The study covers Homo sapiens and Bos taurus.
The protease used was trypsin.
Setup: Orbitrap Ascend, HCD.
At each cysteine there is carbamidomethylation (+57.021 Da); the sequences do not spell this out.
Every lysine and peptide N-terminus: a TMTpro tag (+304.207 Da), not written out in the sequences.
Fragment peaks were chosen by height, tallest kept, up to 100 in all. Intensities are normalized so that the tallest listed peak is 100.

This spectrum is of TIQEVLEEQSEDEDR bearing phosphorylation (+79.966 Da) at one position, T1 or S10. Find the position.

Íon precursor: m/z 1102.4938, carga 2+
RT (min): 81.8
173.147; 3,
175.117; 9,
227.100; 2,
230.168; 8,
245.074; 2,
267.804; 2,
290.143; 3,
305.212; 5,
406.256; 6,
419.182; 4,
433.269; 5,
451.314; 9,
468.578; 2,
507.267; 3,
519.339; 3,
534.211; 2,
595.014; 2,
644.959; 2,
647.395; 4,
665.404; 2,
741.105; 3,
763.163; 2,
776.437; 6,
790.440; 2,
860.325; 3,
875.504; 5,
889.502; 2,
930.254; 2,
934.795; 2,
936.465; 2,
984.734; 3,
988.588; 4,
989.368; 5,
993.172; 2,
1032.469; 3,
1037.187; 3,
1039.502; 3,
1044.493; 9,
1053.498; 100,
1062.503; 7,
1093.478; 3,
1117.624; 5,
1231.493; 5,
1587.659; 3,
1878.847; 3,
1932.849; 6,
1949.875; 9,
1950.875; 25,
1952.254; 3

The modification is placed on S10, which gives TIQEVLEEQS[Phospho]EDEDR. b1 at 406.256, b4 at 776.437 and b7 at 1117.624 will fit S10 but will not fit T1.

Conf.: confident
Ion assignments: y1 at 175.117, y2 at 290.143, y3 at 419.182, y4 at 534.211, b1 at 406.256, b2 at 519.339, b3 at 647.395, b4 at 776.437, b5 at 875.504, b6 at 988.588, b7 at 1117.624, y7-H3PO4 at 860.325, y8-H3PO4 at 989.368, y10-H3PO4 at 1231.493, y13-H3PO4 at 1587.659, prec-H3PO4²⁺ at 1053.498, prec-H2O²⁺ at 1093.478, ED internal at 245.074, cleaved tag at 305.212